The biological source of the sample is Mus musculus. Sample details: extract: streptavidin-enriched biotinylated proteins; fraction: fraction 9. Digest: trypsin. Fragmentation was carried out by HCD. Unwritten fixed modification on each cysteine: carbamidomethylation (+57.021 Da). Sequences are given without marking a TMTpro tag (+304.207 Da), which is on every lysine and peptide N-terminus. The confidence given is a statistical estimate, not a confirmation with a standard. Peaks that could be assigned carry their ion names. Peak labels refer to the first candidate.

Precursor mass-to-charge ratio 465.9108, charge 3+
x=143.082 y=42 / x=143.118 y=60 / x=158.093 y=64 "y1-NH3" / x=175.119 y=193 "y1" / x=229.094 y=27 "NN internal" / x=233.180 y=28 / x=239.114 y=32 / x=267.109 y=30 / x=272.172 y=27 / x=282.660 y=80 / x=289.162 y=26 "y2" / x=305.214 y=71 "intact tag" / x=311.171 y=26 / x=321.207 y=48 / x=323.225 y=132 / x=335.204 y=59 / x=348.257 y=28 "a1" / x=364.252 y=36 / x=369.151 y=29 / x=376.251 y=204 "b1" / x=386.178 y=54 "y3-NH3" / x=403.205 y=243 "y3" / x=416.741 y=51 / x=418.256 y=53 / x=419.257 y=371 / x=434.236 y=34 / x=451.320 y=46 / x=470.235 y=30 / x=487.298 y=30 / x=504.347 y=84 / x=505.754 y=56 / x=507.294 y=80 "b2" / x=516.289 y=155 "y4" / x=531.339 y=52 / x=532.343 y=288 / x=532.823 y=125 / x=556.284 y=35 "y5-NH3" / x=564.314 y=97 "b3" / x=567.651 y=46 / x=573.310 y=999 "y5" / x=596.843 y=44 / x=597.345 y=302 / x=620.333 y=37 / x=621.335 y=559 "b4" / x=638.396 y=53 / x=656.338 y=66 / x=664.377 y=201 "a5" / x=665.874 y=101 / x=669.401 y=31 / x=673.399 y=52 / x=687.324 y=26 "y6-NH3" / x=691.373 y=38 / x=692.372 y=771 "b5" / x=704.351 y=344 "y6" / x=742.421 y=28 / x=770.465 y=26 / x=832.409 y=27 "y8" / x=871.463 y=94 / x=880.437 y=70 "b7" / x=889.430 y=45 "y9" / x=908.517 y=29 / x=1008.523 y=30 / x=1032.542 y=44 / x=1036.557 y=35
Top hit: AMGGAMGINNR, 99%
PTMs: only the fixed ones; Formula: C50[13C]7H99N17[15N]2O17S2; Explained intensity: 60%; Taxon: Mus musculus; Neutral mass: 1394.711 Da; Order not shown by the fragments: none